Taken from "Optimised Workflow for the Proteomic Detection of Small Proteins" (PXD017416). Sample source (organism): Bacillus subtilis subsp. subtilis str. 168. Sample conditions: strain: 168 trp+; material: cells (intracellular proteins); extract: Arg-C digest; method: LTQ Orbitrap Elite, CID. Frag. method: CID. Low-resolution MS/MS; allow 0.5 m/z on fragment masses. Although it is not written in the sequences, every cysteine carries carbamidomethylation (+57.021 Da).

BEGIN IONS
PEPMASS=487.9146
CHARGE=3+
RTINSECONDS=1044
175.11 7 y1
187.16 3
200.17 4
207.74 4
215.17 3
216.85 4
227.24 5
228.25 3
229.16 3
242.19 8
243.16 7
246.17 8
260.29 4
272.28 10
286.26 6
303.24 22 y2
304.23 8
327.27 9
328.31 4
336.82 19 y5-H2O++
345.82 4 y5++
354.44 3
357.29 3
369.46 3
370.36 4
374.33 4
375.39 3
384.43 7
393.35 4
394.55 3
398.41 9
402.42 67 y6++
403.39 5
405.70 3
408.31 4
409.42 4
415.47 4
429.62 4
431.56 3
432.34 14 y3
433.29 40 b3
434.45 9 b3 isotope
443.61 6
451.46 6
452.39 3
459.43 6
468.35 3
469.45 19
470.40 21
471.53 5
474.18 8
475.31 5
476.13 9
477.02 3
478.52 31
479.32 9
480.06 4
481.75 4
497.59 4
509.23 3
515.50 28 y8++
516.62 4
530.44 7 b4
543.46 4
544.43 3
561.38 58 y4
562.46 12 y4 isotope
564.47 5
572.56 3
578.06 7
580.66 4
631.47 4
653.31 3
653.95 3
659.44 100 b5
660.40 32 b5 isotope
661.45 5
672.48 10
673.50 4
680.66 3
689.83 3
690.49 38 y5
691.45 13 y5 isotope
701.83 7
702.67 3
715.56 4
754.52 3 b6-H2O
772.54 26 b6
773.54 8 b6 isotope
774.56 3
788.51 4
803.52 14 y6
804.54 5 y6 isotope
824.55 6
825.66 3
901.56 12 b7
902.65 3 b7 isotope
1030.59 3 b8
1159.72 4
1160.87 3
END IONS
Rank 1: RFEPELEEEKR
Certainty: 99%
Could also be: none found
Molecular formula: C63H100N18O22 | Monoisotopic mass: 1460.7260 Da | Share of listed intensity explained: 57% | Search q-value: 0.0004 | Measured neutral mass: 1460.722 Da | Residues whose order the peaks leave open: R1-E3